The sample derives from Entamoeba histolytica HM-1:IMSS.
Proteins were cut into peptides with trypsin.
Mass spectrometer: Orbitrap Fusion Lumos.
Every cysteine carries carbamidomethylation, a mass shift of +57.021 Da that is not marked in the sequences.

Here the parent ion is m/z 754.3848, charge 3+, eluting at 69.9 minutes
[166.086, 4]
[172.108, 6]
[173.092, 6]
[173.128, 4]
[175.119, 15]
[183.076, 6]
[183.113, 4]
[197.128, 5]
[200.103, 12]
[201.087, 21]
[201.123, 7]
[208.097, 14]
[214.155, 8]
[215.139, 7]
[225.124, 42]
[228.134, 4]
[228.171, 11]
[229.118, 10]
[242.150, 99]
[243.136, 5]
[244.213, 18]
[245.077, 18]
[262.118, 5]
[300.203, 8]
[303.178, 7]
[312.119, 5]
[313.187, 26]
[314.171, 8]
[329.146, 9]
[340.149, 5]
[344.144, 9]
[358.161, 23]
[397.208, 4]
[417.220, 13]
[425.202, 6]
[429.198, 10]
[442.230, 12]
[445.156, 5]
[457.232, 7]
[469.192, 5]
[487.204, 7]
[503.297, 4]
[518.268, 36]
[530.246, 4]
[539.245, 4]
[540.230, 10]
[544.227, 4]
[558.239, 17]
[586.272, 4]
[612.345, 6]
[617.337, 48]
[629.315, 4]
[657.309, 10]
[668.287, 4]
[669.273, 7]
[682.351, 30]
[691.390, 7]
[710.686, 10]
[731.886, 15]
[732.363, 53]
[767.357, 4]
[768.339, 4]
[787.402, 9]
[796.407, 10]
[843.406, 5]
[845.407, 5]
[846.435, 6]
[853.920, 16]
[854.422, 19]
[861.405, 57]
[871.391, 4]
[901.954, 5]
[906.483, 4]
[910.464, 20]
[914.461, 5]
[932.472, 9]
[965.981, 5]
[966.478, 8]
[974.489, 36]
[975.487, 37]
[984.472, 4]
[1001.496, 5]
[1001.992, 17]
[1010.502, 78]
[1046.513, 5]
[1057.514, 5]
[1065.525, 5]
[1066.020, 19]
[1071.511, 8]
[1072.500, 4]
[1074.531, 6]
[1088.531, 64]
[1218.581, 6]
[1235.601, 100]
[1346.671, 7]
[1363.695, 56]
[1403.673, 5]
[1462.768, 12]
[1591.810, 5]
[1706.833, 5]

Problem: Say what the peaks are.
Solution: y10 (1235.601) | b2 (242.150) | y17(2+) (1010.502) | y9 (1088.531) | y7 (861.405) | y11 (1363.695) | y6 (732.363) | y5 (617.337) | b2-17 (225.124) | y8 isotope (975.487) | y4 (518.268) | y8 (974.489) | y11(2+) (682.351) | b3 (313.187) | internal-ELD (358.161) | internal-AE (201.087) | y15(2+) (910.464) | y18-17(2+) (1066.020) | y14(2+) isotope (854.422) | internal-DE (245.077) | y17-17(2+) (1001.992) | y14(2+) (853.920) | y1 (175.119) | y12(2+) (731.886) | y3 (417.220) | b4 (442.230) | internal-QA (200.103) | y12 (1462.768) | internal-VK (228.171) | internal-LD (229.118) | y13(2+) (796.407) | internal-AELD (429.198) | internal-DEV (344.144) | internal-QAE (329.146) | y13-18(2+) (787.402) | y9-17 (1071.511) | a2 (214.155) | internal-AEL (314.171) | y16-17(2+) (966.478) | y11-17 (1346.671) | y2 (303.178) | internal-LDEV (457.232) | internal-VT (201.123) | internal-ELDE (487.204) | b4-17 (425.202) | internal-AE-28 (173.092) | y18(2+) (1074.531) | internal-QA-28 (172.108) | y10-17 (1218.581) | internal-AE-18 (183.076) | internal-ELD-18 (340.149) | y13 (1591.810) | y17-18(2+) (1001.496) | y14 (1706.833) | y18-18(2+) (1065.525) | b16-17(2+) (914.461) | y15-17(2+) (901.954) | y16-18(2+) (965.981) | y14-17(2+) (845.407) | internal-FN (262.118) | internal-KFNL (503.297) | internal-VT-18 (183.113) | internal-NL (228.134) | internal-VT-28 (173.128)

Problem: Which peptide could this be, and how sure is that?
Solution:
1. IQAELDEVKFNLEDVTNQR, probability 99%